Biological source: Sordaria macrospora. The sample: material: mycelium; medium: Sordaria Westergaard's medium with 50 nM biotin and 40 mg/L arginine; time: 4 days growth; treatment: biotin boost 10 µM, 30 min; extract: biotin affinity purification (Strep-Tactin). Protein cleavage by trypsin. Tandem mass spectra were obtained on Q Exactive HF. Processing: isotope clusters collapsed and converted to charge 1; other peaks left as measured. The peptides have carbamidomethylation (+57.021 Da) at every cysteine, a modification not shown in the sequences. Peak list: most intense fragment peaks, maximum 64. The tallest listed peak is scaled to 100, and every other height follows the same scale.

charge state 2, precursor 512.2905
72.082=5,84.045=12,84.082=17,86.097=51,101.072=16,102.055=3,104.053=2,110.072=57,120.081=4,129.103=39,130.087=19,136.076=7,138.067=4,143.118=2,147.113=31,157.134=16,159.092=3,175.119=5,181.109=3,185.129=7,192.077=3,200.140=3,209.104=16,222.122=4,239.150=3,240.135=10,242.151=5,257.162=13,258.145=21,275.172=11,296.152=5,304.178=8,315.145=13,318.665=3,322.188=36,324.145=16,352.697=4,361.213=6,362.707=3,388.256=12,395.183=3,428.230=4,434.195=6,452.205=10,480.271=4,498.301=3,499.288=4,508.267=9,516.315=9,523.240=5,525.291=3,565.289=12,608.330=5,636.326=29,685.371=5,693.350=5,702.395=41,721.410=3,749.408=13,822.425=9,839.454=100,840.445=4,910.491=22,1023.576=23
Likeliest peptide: LAHWQIQK, very strong
Modified residues: none; Molecular formula: C48H74N14O11; Monoisotopic mass: 1022.5661 Da; Precursor mass error: +0.3 ppm; Intensity explained: 90%; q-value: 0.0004; Protein: 5-methyltetrahydropteroyltriglutamate--homocysteine S-methyltransferase (SMACR_05345, A0A8S8ZWH3); Precursor neutral mass: 1022.566 Da
Fragment ions:
72.082=5 (?),84.045=12 (imm(Q-NH3)),84.082=17 (imm(K-NH3)),86.097=51 (imm(L/I)),101.072=16 (imm(Q)),102.055=3 (?),104.053=2 (?),110.072=57 (imm(H)),120.081=4 (?),129.103=39 (y1-H2O),130.087=19 (y1-NH3),136.076=7 (?),138.067=4 (?),143.118=2 (?),147.113=31 (y1),157.134=16 (a2),159.092=3 (imm(W)),175.119=5 (?),181.109=3 (AH-CO internal),185.129=7 (b2),192.077=3 (?),200.140=3 (?),209.104=16 (AH internal),222.122=4 (?),239.150=3 (?),240.135=10 (?),242.151=5 (QI internal),257.162=13 (y2-H2O),258.145=21 (y2-NH3),275.172=11 (y2),296.152=5 (HW-CO internal),304.178=8 (b3-H2O),315.145=13 (WQ internal),318.665=3 (b5++),322.188=36 (b3),324.145=16 (HW internal),352.697=4 (?),361.213=6 (?),362.707=3 (?),388.256=12 (y3),395.183=3 (AHW internal),428.230=4 (WQI internal),434.195=6 (?),452.205=10 (HWQ internal),480.271=4 (a4),498.301=3 (y4-H2O),499.288=4 (y4-NH3),508.267=9 (b4),516.315=9 (y4),523.240=5 (AHWQ internal),525.291=3 (?),565.289=12 (HWQI internal),608.330=5 (a5),636.326=29 (b5),685.371=5 (y5-NH3),693.350=5 (?),702.395=41 (y5),721.410=3 (a6),749.408=13 (b6),822.425=9 (y6-NH3),839.454=100 (y6),840.445=4 (?),910.491=22 (y7),1023.576=23 (parent)